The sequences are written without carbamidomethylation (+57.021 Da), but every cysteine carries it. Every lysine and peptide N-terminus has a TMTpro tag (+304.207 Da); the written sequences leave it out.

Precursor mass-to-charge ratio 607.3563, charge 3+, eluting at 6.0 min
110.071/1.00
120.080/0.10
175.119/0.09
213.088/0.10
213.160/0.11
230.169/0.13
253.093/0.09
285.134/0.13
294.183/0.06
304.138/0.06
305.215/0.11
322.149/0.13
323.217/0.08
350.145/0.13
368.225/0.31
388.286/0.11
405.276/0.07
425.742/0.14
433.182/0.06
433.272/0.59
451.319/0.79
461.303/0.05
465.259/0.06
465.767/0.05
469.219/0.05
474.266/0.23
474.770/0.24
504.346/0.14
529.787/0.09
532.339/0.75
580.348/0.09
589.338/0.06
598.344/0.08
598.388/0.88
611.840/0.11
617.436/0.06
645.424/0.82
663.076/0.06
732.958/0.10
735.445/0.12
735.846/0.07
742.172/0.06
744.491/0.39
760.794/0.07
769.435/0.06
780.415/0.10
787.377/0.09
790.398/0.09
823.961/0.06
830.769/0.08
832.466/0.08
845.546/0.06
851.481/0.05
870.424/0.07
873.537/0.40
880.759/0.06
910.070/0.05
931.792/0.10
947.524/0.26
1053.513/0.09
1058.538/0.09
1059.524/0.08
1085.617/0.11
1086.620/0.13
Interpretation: QVLVEPDHFK 0.99
PTMs: only the fixed ones; Elemental formula: C72[13C]14H136N16[15N]4O22; Monoisotopic mass: 1819.0489 Da; Matched intensity: 76%; Source protein: Galectin-3 (LGALS3, P17931); Position in protein: 201-210; Specificity: one end was not made by the enzyme; Order not fixed by the main ion series: none
Peak annotations: 110.071 [imm(H)] | 120.080 [imm(F)] | 213.088 [int PD] | 213.160 [int VL] | 253.093 [int DH] | 285.134 [int HF] | 305.215 [tag ion] | 350.145 [int PDH] | 368.225 [y3++] | 405.276 [a1] | 425.742 [y4++] | 433.272 [b1] | 451.319 [y1] | 465.259 [y5-H2O++] | 474.266 [y5++] | 474.770 [y5++ 13C] | 504.346 [a2] | 529.787 [y6-H2O++] | 532.339 [b2] | 598.388 [y2] | 611.840 [b8++] | 645.424 [b3] | 735.445 [y3] | 744.491 [b4] | 832.466 [y4-H2O] | 873.537 [b5] | 947.524 [y5] | 1085.617 [b7] | 1086.620 [b7 13C]

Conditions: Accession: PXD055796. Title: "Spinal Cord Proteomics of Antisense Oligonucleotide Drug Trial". Organism(s): Homo sapiens. Experimental condition: run type: fraction series; material: spinal cord tissue; extract: high-pH reversed-phase peptide fraction; fraction: 86. The peptides come from proteins digested with trypsin. Setup: Orbitrap Astral, HCD.